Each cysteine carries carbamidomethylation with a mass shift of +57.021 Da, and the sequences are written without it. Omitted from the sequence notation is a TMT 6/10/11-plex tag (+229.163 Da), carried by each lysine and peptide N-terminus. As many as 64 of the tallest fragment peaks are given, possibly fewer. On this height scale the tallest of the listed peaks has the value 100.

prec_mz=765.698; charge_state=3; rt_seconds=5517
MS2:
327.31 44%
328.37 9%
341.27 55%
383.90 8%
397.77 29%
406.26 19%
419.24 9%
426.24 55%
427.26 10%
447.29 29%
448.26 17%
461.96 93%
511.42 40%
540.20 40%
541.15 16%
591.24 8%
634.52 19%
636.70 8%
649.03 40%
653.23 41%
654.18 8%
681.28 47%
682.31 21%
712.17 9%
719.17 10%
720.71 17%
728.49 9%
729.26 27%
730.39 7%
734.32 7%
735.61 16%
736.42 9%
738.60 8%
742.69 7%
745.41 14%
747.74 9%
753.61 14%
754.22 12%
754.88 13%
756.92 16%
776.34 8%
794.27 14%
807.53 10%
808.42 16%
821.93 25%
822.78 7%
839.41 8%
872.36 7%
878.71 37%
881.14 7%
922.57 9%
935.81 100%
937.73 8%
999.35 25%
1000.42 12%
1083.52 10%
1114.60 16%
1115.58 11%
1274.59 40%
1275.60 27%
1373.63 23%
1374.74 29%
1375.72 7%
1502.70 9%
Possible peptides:
1) GCPHLQVCDCWLNPGPR (confident, 99%)
Calculated monoisotopic mass: 2294.0710 Da | Protein's organism: Paratrimastix pyriformis | Observed mass: 2294.072 Da | Order not shown by the fragments: G1-C2, P3-H4, P14-R17
Fragment matches: y4 426.24, y5 540.20, y6 653.23, y6^2+ 327.31, y7 839.41, y8 999.35, y9 1114.60, y10 1274.59, y11 1373.63, b2 447.29, b4 681.28, b4^2+ 341.27, b5 794.27, b5^2+ 397.77, b6 922.57, b6^2+ 461.96, b7^2+ 511.42, b8^2+ 591.24, b9^2+ 649.03, b10^2+ 729.26, b11^2+ 821.93, b12^2+ 878.71, b13^2+ 935.81, b5-H2O 776.34, a2 419.24, y4 M+1 427.26, y5 M+1 541.15, y6 M+1 654.18, b4 M+1 682.31, y8 M+1 1000.42, y9 M+1 1115.58, y10 M+1 1275.60

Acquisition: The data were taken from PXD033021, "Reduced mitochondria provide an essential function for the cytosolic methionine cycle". Biological source: Paratrimastix pyriformis. Sample conditions: material: cells; tmt channels: differential centrifugation subcellular fractions (LOPIT). Protein digestion was performed with trypsin. Instrument: Orbitrap Fusion; fragmentation: CID. Low-resolution MS/MS; allow 0.5 m/z on fragment masses.